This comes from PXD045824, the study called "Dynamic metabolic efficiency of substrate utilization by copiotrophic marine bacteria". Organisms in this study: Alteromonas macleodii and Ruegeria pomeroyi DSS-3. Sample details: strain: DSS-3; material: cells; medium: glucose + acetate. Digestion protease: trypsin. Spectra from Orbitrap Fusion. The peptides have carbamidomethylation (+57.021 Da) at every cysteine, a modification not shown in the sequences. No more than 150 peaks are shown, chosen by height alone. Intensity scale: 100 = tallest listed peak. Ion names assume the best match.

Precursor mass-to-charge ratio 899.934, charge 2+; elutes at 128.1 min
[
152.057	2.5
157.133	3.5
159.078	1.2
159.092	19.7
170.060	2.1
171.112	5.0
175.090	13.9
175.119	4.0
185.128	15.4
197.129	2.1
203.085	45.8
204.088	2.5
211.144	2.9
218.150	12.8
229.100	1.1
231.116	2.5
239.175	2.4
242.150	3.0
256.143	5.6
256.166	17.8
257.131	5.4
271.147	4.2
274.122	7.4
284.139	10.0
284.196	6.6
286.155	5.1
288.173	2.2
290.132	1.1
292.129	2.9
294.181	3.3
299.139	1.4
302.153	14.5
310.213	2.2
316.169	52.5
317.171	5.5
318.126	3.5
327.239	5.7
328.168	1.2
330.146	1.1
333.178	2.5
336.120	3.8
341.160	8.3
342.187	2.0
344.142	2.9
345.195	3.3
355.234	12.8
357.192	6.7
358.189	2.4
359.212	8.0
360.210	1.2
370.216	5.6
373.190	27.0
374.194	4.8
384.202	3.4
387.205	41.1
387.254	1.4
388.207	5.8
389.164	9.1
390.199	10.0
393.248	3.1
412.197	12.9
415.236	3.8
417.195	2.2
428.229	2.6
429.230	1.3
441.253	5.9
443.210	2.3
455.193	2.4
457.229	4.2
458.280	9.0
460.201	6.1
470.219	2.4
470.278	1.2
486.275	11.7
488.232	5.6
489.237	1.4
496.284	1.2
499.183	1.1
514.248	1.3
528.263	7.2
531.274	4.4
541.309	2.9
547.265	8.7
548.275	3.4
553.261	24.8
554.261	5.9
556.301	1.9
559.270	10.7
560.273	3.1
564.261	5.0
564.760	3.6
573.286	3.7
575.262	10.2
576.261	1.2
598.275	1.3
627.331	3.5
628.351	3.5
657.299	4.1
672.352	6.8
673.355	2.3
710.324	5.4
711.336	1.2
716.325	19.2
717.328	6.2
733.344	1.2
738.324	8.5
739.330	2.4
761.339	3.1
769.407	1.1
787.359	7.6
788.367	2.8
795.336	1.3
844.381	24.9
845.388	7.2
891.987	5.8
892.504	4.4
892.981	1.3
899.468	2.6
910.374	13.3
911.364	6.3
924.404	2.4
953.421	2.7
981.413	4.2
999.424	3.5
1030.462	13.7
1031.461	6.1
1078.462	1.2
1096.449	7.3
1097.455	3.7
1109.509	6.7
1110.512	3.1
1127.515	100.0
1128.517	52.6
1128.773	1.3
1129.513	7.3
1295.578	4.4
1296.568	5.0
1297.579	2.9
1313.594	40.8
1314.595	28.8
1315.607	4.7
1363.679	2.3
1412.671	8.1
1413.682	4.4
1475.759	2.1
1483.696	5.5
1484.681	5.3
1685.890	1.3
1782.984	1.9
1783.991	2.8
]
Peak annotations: 157.13 int AI-CO, 159.09 imm(W), 171.11 int AV, 175.09 a2, 185.13 int AI, 203.09 b2, 204.09 b2 isotope, 218.15 y2, 256.14 int WP-CO, 256.17 int AIA, 284.14 int WP, 284.20 int IAV, 286.16 int VW, 288.17 a3, 292.13 int GAY, 316.17 b3, 317.17 b3 isotope, 333.18 y3, 336.12 int YGD, 341.16 int PWG, 355.23 int AIAV, 357.19 int AVW, 359.21 a4, 387.21 b4, 388.21 b4 isotope, 390.20 y4, 412.20 int PWGA, 455.19 int GAYY, 458.28 a5, 470.22 int WPW, 470.28 int IAVW, 486.28 b5, 499.18 int YYGD, 553.26 y5, 554.26 y5 isotope, 564.26 y10++, 564.76 y10++ isotope, 575.26 int PWGAY, 576.26 int PWGAY isotope, 657.30 y11++, 672.35 b6, 673.36 b6 isotope, 716.33 y6, 717.33 y6 isotope, 733.34 y13-H2O++, 738.32 int PWGAYY, 739.33 int PWGAYY isotope, 769.41 b7, 787.36 y7, 788.37 y7 isotope, 844.38 y8, 845.39 y8 isotope, 1030.46 y9, 1031.46 y9 isotope, 1109.51 y10-H2O, 1110.51 y10-H2O isotope, 1127.52 y10, 1128.52 y10 isotope, 1129.51 y10 2nd isotope, 1295.58 y11-H2O, 1296.57 y11-NH3, 1297.58 y11-NH3 isotope, 1313.59 y11, 1314.60 y11 isotope, 1315.61 y11 2nd isotope, 1412.67 y12, 1413.68 y12 isotope, 1483.70 y13
Shortlist:
1. MAIAVWPWGAYYGDAK 99%
Modified residues: none; Formula: C87H119N19O21S; Share of listed intensity explained: 72%; Cleavages seen: 13 of 15; From protein: Branched-chain-amino-acid aminotransferase (ilvE, Q5LX36); Residues: 118-133